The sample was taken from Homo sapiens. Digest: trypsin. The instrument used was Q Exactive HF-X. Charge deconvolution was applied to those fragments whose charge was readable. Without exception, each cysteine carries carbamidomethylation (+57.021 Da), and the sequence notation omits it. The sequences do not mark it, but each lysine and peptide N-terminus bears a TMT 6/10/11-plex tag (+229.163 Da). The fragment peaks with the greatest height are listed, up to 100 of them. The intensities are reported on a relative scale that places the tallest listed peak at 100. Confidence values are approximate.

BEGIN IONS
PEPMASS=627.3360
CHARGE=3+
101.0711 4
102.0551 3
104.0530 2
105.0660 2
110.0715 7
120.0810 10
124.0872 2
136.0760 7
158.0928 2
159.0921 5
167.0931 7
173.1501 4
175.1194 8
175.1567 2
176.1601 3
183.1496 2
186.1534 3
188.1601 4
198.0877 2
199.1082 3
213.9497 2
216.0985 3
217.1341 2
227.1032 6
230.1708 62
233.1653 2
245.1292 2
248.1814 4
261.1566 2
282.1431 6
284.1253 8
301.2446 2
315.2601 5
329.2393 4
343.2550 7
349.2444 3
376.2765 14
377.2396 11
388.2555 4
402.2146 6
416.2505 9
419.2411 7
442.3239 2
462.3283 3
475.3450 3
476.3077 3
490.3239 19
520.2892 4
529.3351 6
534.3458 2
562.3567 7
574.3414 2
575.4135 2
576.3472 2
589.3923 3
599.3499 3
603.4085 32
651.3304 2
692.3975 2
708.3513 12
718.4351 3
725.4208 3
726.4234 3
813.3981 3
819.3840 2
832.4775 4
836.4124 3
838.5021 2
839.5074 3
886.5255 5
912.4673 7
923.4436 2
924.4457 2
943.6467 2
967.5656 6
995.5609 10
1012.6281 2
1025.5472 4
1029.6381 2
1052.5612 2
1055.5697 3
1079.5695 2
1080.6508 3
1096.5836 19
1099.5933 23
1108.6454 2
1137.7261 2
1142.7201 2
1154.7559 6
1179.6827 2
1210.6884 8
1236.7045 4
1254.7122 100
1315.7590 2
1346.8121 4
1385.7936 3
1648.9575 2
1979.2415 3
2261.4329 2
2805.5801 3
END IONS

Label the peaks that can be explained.
101.07	immonium Q
102.06	immonium E
104.05	immonium M
120.08	immonium F
158.09	y1-NH3
175.12	y1
198.09	GAS-H2O internal
216.10	GAS internal
230.17	tag ion
284.13	PEG internal
349.24	a1
377.24	b1
402.21	y3-NH3
419.24	y3
462.33	a2
490.32	b2
520.29	y4
575.41	a3
603.41	b3
651.33	y5
708.35	y6
819.38	y7-NH3
836.41	y7
886.53	b6
923.44	y8

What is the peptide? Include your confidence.
FILPEGASQGMTPFR (prob. 0.99)

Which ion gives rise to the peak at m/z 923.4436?
The ion y8 accounts for m/z 923.4436: the last 8 residues (SQGMTPFR), charge 1+.

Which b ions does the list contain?
b1, b2, b3 and b6.

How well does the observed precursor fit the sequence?
Calculation gives m/z 627.3361, hence an error of -0.2 ppm.